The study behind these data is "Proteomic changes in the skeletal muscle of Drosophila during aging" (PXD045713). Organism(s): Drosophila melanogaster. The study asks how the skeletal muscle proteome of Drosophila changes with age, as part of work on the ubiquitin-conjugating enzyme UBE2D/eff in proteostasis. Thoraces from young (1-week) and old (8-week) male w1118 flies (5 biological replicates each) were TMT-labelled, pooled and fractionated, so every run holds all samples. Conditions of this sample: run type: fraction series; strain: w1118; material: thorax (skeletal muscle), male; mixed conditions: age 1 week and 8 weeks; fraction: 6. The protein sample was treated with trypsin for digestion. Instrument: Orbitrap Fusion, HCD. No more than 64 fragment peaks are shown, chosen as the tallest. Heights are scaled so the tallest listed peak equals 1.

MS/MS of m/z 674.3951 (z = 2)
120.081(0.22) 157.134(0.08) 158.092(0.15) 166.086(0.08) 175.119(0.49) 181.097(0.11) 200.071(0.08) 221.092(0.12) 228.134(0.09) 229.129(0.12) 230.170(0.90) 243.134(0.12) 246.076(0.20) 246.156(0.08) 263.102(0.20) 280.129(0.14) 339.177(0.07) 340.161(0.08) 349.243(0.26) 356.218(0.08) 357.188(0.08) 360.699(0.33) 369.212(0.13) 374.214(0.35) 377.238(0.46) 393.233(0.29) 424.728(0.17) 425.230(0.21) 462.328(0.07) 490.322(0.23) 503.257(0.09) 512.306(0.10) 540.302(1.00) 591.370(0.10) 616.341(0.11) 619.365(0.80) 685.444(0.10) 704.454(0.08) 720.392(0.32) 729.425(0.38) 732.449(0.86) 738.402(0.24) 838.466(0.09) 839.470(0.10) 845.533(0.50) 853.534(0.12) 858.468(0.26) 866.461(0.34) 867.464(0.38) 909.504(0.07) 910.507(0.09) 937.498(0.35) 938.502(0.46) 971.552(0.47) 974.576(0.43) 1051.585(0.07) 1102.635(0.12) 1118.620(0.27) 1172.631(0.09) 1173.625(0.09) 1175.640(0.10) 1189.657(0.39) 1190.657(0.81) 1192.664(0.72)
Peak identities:
175.12,y1 +R
246.16,y2 +A
374.21,y3 +Q
503.26,y4 +E
616.34,y5 +L
729.43,y6 +L
858.47,y7 +E
971.55,y8 +L
377.24,b1 +[TMT6plex]-F
490.32,b2 +L
619.37,b3 +E
732.45,b4 +L
845.53,b5 +L
974.58,b6 +E
1102.64,b7 +Q
158.09,y1-NH3
229.13,y2-NH3
357.19,y3-NH3
349.24,a1
462.33,a2
591.37,a3
704.45,a4
243.13,internal-LE
356.22,internal-LEL
120.08,immonium F
230.17,tag ion
Candidate peptides:
1. [TMT6plex]-FLELLEQAR (firm, 99%)
Modified residues: a TMT 6/10/11-plex tag on the N-terminus
Monoisotopic mass: 1346.7761 Da
Mass error: -0.3 ppm
Bonds covered: 8 of 8
Species: Drosophila melanogaster
Residues whose order the peaks leave open: none